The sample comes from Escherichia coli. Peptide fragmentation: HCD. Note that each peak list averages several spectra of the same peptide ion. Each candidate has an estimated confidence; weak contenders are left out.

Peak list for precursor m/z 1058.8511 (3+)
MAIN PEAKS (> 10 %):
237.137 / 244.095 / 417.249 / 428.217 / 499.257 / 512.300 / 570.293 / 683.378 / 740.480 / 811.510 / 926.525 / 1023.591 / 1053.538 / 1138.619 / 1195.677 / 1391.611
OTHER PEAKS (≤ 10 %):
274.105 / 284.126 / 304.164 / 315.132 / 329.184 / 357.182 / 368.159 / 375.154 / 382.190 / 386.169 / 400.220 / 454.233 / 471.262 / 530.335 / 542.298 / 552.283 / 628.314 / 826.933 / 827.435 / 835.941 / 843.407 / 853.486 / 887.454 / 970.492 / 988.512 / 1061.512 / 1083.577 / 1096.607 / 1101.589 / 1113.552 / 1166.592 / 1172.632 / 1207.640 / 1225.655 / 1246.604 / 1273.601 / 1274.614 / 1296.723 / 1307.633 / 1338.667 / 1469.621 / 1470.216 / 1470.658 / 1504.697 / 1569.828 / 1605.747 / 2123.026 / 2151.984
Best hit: HVYVENTPLPAISDMSIGHAMEFFNNLK
Estimated probability: 0.90
Chemical formula: C143H216N36O42S2; Matched intensity: 11%; Cleavages seen: 7 of 27; Protein: UvrABC system protein A (uvrA, P0A698); Position in protein: 420-447
Matched peaks: b2 = 237.14, b3-18 = 382.19, y4-17 = 471.26, b5 = 628.31, b7 = 843.41, b9 = 1053.54, y19^2 = 1061.51, y9 = 1113.55, y21^2 = 1166.59, y11 = 1307.63, y24^2 = 1338.67